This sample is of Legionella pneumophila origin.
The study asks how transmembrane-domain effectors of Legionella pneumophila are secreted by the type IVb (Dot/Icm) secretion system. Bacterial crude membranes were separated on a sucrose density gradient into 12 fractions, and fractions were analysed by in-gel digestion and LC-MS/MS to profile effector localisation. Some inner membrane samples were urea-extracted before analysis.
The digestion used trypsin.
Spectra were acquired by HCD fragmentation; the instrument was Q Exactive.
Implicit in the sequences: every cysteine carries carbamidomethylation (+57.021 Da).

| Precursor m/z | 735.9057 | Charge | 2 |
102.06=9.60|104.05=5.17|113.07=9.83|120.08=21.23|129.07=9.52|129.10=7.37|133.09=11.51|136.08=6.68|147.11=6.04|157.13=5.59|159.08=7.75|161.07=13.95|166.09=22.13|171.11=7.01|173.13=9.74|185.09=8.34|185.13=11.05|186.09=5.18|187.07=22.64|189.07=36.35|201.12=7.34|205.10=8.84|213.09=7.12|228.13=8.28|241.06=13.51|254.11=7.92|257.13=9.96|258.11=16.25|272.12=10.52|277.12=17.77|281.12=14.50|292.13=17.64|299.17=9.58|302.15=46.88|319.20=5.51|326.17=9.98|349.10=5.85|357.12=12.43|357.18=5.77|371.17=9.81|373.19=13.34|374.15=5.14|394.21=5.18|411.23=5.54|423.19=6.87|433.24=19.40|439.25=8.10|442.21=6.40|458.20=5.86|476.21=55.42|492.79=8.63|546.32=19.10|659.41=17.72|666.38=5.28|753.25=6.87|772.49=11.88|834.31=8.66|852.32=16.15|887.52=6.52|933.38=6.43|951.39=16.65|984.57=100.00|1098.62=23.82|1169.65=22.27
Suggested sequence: GMIANPDILLNTAK
Confidence: 0.99
Precursor mass error: +3.8 ppm
Intensity explained: 51%
Bond coverage: 11 of 13
Peptide ends: one end was not made by the enzyme
Stretches of unproven order: G1-M2, T12-A13
Fragment matches: imm(M) = 104.05; y1-H2O = 129.10; y1 = 147.11; IA-CO internal = 157.13; a2 = 161.07; PD-CO internal = 185.09; IA internal = 185.13; AN internal = 186.09; b2 = 189.07; y2-NH3 = 201.12; PD internal = 213.09; LN internal = 228.13; IAN internal = 299.17; b3 = 302.15; y3 = 319.20; PDI internal = 326.17; b4 = 373.19; y4 = 433.24; PDIL internal = 439.25; y9++ = 492.79; y5 = 546.32; y6 = 659.41; PDILLN internal = 666.38; y7 = 772.49; y8 = 887.52; y9 = 984.57; y10 = 1098.62; y11 = 1169.65